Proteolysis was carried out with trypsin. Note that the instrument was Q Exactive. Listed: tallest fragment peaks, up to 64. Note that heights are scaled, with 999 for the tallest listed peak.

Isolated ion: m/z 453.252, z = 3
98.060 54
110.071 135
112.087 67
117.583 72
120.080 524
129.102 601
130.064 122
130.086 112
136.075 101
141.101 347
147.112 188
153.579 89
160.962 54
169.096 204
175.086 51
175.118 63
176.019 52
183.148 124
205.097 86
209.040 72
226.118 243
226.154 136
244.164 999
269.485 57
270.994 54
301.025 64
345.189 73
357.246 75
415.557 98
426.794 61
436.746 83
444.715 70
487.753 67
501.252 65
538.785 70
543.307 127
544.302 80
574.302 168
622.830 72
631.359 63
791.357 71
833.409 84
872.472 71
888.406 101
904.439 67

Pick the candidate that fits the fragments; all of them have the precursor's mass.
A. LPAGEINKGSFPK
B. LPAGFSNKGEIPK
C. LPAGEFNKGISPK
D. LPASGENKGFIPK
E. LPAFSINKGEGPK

Option B. In terms of matched b and y ions, the counts are 5 for A, 10 for B, 5 for C, 7 for D and 5 for E.

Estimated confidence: 0.99
Peaks accounted for: y1+ at 147.112, y2+ at 244.164, y3+ at 357.246, y5+ at 543.307, y8++ at 436.746, y10++ at 538.785, y11++ at 574.302, y12++ at 622.830, y12+++ at 415.557, b9+ at 872.472, b10++ at 501.252, y1-H2O+ at 129.102, y1-NH3+ at 130.086, y2-H2O+ at 226.154, a2+ at 183.148, PA-CO internal at 141.101, PA internal at 169.096, GF internal at 205.097, PAG internal at 226.118, imm. F at 120.080